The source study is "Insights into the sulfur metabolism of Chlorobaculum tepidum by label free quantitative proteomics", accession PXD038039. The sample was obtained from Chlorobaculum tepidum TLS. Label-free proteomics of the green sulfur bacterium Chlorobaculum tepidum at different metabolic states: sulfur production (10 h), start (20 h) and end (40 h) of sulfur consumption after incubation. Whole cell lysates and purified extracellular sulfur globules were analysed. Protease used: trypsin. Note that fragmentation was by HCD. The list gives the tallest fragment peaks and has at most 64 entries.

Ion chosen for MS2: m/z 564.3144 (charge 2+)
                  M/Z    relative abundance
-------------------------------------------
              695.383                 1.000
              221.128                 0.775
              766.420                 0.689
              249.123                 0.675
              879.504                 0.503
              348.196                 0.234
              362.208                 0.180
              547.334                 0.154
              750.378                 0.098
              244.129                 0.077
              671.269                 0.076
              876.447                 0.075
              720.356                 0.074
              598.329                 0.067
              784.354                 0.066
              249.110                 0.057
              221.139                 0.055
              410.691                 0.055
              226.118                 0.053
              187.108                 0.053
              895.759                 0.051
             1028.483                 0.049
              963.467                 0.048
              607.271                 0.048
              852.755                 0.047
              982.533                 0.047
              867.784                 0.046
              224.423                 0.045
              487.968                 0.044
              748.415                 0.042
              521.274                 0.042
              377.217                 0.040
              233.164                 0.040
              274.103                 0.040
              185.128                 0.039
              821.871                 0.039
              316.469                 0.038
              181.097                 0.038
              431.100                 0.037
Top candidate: TFIAPGD[Dehydrated]GVIR, doubtful, 35%
Ions assigned:
y7	695.383
a2	221.128
y8	766.420
b2	249.123
y9	879.504
y7^2	348.196
b3	362.208
y6	598.329
APG internal	226.118
y8-18	748.415
PGD[Dehydrated]GVI internal	521.274
IA internal	185.128